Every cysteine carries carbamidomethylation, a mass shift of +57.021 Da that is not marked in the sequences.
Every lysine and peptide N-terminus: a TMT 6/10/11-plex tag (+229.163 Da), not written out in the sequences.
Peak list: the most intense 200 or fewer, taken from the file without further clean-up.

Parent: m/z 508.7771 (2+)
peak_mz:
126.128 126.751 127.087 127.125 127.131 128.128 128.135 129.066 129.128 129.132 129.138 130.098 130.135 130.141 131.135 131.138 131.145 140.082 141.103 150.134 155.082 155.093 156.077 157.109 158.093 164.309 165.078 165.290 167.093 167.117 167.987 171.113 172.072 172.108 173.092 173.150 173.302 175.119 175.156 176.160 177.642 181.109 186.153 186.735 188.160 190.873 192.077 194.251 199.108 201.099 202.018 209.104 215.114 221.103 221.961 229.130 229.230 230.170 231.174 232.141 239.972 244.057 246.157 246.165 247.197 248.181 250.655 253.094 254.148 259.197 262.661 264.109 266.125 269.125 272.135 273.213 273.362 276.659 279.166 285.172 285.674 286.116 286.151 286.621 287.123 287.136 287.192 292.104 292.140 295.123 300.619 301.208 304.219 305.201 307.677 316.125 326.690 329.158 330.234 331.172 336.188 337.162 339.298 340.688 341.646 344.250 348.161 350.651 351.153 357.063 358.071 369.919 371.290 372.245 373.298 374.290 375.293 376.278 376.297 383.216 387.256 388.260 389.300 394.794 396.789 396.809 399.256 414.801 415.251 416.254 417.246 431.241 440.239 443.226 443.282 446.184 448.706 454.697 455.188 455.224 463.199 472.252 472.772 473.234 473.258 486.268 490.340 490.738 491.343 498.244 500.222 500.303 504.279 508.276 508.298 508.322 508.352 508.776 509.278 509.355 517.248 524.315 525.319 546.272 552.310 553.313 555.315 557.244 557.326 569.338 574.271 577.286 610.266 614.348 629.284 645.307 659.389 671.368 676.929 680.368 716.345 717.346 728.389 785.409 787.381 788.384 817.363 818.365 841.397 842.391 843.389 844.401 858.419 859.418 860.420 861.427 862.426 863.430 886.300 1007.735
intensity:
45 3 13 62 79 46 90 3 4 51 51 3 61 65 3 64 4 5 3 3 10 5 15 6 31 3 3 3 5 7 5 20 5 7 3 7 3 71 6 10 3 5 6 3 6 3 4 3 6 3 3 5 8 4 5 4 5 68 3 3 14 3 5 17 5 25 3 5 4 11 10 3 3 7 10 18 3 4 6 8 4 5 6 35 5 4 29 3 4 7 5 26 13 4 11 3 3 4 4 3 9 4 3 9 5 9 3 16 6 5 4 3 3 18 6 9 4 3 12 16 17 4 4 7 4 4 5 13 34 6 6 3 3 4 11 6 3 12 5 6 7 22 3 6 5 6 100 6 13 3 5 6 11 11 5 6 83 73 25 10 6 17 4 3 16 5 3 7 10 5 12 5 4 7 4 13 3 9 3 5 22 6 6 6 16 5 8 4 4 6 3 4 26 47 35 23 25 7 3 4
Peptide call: AAAGGGGGGGR
Reliability: 99%
Monoisotopic mass: 1015.5362 Da
Matched intensity: 45%
Bond coverage: 10 of 10
Protein's organism: Mus musculus
Precursor neutral mass: 1015.540 Da
Fragment assignments:
y(1)	175.119
y(2)	232.141
y(7)	517.248
y(8)	574.271
y(9)	645.307
y(10)	716.345
b(1)	301.208
b(2)	372.245
b(3)	443.282
b(4)	500.303
b(5)	557.326
b(6)	614.348
b(7)	671.368
b(8)	728.389
b(9)	785.409
y(1)-H2O	157.109
y(1)-NH3	158.093
y(2)-NH3	215.114
y(3)-NH3	272.135
y(4)-NH3	329.158
y(7)-NH3	500.222
y(8)-NH3	557.244
a(1)	273.213
a(2)	344.250
p++	508.776
internal GGG	172.072
tag ion	230.170
reporter	126.128
reporter	127.125
reporter	127.131
reporter	128.128
reporter	128.135
reporter	129.128
reporter	129.132
reporter	129.138
reporter	130.135
reporter	130.141
reporter	131.135
reporter	131.138
reporter	131.145
tag ion M+1	231.174
p++ M+1	509.278
y(10) M+1	717.346

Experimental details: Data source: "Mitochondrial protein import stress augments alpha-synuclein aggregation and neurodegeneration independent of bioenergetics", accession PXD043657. organism=Mus musculus. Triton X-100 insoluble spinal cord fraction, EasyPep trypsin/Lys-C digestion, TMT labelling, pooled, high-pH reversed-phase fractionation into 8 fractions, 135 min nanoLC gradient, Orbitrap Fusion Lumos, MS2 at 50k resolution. Experimental condition: material: spinal cord, Triton X-100 insoluble fraction; extract: 0.5% Triton X-100 insoluble fraction. Digestion enzyme: trypsin. Source instrument: Orbitrap Fusion Lumos.